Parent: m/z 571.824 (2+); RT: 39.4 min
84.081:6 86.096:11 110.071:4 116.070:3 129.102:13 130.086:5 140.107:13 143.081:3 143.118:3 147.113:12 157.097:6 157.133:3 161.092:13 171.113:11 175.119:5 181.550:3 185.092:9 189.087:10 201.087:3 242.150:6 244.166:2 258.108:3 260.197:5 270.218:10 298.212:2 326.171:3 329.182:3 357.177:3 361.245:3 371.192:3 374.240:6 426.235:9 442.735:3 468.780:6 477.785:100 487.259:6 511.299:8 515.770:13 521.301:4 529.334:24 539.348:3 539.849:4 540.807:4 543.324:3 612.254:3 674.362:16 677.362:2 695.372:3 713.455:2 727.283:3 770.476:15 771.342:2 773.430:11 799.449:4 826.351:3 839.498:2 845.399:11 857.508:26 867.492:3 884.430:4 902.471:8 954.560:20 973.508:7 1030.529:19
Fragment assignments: 147.113 -> y1 +K | 260.197 -> y2 +L | 361.245 -> y3 +T | 529.334 -> y5 +PA | 713.455 -> y6 +K(prop) | 770.476 -> y7 +G | 857.508 -> y8 +S | 954.560 -> y9 +P | 477.785 -> y9(2+) | 521.301 -> y10(2+) +S | 189.087 -> b2 +TS | 129.102 -> y1-H2O | 130.086 -> y1-NH3 | 839.498 -> y8-H2O | 468.780 -> y9-H2O(2+) | 161.092 -> a2 | 157.097 -> internal-SP-CO | 185.092 -> internal-SP | 242.150 -> internal-GK(prop) | 329.182 -> internal-SGK(prop) | 426.235 -> internal-PSGK(prop) | 84.081 -> imm. K-NH3 | 86.096 -> imm. L/I
Match: TSPSGK(prop)PATLK
How sure: 90%
PTMs: propionylation on K6 | Monoisotopic mass: 1141.6343 Da | Cleavages seen: 9 of 10 | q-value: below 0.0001 | Residues the ladder does not order: P7-A8

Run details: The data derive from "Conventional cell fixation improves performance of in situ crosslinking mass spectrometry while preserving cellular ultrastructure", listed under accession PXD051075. Organisms in this study: Escherichia coli and Homo sapiens. Recorded for this sample: strain: A549; material: cells; treatment: 4% formaldehyde fixation; dose: 1 mM labeling reagent; time: 30 min labeling; medium: Ham's F-12K with 10% FBS. Protein cleavage by trypsin. Instrument: Orbitrap Eclipse (fragmentation by HCD).